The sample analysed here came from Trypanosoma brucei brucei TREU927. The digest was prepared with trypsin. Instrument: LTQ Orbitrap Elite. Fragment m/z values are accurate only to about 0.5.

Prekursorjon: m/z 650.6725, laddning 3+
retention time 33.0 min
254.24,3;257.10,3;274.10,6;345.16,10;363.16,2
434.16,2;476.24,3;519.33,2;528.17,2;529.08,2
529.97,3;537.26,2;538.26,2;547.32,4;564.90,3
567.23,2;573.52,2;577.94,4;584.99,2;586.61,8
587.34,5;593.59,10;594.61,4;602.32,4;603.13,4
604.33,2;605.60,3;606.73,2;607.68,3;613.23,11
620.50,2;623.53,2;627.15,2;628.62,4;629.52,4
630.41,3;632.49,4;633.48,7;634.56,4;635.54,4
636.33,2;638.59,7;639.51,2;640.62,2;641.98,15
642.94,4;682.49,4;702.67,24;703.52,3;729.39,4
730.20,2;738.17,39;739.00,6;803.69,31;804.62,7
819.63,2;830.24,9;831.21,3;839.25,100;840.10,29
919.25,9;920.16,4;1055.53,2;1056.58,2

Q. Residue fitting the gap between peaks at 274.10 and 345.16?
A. Difference 71.06, in line with alanine (A) (residue mass 71.04).

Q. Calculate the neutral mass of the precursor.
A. (m/z − 1.00728) × 3 = 1948.996 Da.

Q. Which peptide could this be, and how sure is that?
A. IC(+57.02)AMATVQQQHPLSLPR
Confidence: firm, 99%

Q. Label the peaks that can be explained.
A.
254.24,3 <y(2)-H2O>;257.10,3 <n/a>;274.10,6 <b(2)>;345.16,10 <b(3)>;363.16,2 <n/a>
434.16,2 <n/a>;476.24,3 <b(4)>;519.33,2 <n/a>;528.17,2 <n/a>;529.08,2 <n/a>
529.97,3 <n/a>;537.26,2 <n/a>;538.26,2 <y(9)++>;547.32,4 <b(5)>;564.90,3 <n/a>
567.23,2 <n/a>;573.52,2 <n/a>;577.94,4 <n/a>;584.99,2 <n/a>;586.61,8 <n/a>
587.34,5 <n/a>;593.59,10 <y(10)-H2O++>;594.61,4 <n/a>;602.32,4 <y(10)++>;603.13,4 <n/a>
604.33,2 <n/a>;605.60,3 <n/a>;606.73,2 <n/a>;607.68,3 <n/a>;613.23,11 <y(16)+++>
620.50,2 <n/a>;623.53,2 <n/a>;627.15,2 <n/a>;628.62,4 <n/a>;629.52,4 <n/a>
630.41,3 <n/a>;632.49,4 <n/a>;633.48,7 <n/a>;634.56,4 <n/a>;635.54,4 <n/a>
636.33,2 <n/a>;638.59,7 <n/a>;639.51,2 <n/a>;640.62,2 <n/a>;641.98,15 <n/a>
642.94,4 <n/a>;682.49,4 <y(6)>;702.67,24 <y(12)++>;703.52,3 <n/a>;729.39,4 <n/a>
730.20,2 <n/a>;738.17,39 <y(13)++>;739.00,6 <n/a>;803.69,31 <y(14)++>;804.62,7 <n/a>
819.63,2 <n/a>;830.24,9 <y(15)-H2O++ or y(15)-NH3++>;831.21,3 <n/a>;839.25,100 <y(15)++>;840.10,29 <n/a>
919.25,9 <y(16)++>;920.16,4 <n/a>;1055.53,2 <n/a>;1056.58,2 <n/a>

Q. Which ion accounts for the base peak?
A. The ion y(15)++ accounts for m/z 839.25: the last 15 residues (AMATVQQQHPLSLPR), charge 2+.

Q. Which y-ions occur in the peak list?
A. y6, y9, y10, y12, y13, y14, y15 and y16.